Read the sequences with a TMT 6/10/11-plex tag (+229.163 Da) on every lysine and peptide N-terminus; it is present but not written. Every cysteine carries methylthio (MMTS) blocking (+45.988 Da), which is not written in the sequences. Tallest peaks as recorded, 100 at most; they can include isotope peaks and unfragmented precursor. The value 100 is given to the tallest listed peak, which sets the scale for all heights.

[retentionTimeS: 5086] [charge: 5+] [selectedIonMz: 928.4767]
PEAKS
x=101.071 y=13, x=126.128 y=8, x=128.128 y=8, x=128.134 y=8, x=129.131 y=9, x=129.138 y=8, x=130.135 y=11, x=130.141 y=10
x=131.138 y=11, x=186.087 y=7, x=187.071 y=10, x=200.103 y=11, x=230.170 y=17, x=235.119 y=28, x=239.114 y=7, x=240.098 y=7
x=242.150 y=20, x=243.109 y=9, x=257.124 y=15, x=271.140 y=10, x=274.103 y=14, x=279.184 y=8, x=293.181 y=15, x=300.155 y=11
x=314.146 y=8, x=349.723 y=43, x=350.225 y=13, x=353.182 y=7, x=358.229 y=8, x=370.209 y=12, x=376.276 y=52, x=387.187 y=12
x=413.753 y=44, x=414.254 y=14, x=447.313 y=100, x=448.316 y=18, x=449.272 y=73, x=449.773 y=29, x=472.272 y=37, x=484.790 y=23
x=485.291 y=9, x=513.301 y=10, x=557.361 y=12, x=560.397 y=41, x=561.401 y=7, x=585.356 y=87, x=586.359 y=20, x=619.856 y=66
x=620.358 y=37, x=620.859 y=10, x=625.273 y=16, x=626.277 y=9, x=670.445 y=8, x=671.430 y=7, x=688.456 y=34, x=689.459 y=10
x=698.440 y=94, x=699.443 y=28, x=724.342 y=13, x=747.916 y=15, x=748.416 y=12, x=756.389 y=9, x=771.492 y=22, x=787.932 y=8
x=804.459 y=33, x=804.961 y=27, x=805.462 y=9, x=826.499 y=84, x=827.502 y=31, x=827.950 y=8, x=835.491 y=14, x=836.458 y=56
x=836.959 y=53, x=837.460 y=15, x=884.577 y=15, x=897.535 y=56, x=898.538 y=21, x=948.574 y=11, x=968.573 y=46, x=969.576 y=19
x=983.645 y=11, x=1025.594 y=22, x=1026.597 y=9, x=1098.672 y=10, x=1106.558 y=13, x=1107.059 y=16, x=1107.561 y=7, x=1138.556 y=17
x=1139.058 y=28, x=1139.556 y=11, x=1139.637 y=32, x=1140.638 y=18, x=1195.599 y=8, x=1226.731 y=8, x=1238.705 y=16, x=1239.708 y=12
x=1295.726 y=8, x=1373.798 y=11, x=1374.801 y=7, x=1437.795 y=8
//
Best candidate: QNLLQAAGNVGQASGELLQQIGESDTDPHFQDVLM[+15.9949]QLAK
How sure: 90%
Intensity explained: 78% | Bond coverage: 21 of 38 | Protein: Talin-1 (Tln1, P26039) | Protein positions: 635-673 | Observed mass: 4637.347 Da | Order taken from the database: Q12-I21, G22-D27, F30-V33
Peak annotations:
* 376.28 = y1
* 447.31 = y2
* 560.40 = y3
* 688.46 = y4
* 835.49 = y5
* 948.57 = y6
* 1437.80 = y10
* 787.93 = y11^2+
* 836.46 = y12^2+
* 1138.56 = y18^2+
* 358.23 = b1
* 472.27 = b2
* 585.36 = b3
* 698.44 = b4
* 826.50 = b5
* 897.54 = b6
* 968.57 = b7
* 1025.59 = b8
* 1139.64 = b9
* 1238.71 = b10
* 1295.73 = b11
* 670.45 = y4-18
* 671.43 = y4-17
* 771.49 = y5-64
* 884.58 = y6-64
* 983.65 = y7-64
* 1098.67 = y8-64
* 1226.73 = y9-64
* 1373.80 = y10-64
* 804.46 = y12-64^2+
* 827.95 = y12-17^2+
* 1106.56 = y18-64^2+
* 557.36 = a3
* 186.09 = int. GQ
* 187.07 = int. GE
* 200.10 = int. QA
* 235.12 = int. PH
* 242.15 = int. LQ
* 243.11 = int. AGN
* 257.12 = int. QQ
* 271.14 = int. QAA
* 274.10 = int. SGE
* 300.16 = int. GEL
* 314.15 = int. AAGN
* 370.21 = int. LQQ
* 387.19 = int. SGEL
* 625.27 = int. PHFQD
* 724.34 = int. PHFQDV
* 101.07 = imm Q
* 230.17 = whole tag
* 126.13 = reporter ion
* 128.13 = reporter ion
* 128.13 = reporter ion
* 129.13 = reporter ion
* 129.14 = reporter ion
* 130.14 = reporter ion
* 130.14 = reporter ion
* 131.14 = reporter ion
* 448.32 = y2 iso1
* 561.40 = y3 iso1
* 586.36 = b3 iso1
* 626.28 = int. PHFQD iso1
* 689.46 = y4 iso1
* 699.44 = b4 iso1
* 804.96 = y12-64^2+ iso1
* 805.46 = y12-64^2+ iso2
* 827.50 = b5 iso1
* 836.96 = y12^2+ iso1
* 837.46 = y12^2+ iso2
* 898.54 = b6 iso1
* 969.58 = b7 iso1
* 1026.60 = b8 iso1
* 1107.06 = y18-64^2+ iso1
* 1107.56 = y18-64^2+ iso2
* 1139.06 = y18^2+ iso1
* 1139.56 = y18^2+ iso2
* 1140.64 = b9 iso1
* 1239.71 = b10 iso1
* 1374.80 = y10-64 iso1

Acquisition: The biological source of the sample is Mus musculus. Sample details: strain: C57BL/6J; material: quadriceps muscle; extract: TiO2 phosphopeptide enrichment (acetyl-lysine flow-through); sex: male; mixed groups: young, aged, aged + Corylin, pooled reference. Protein digestion was performed with trypsin. Acquisition was done on Orbitrap Fusion Lumos.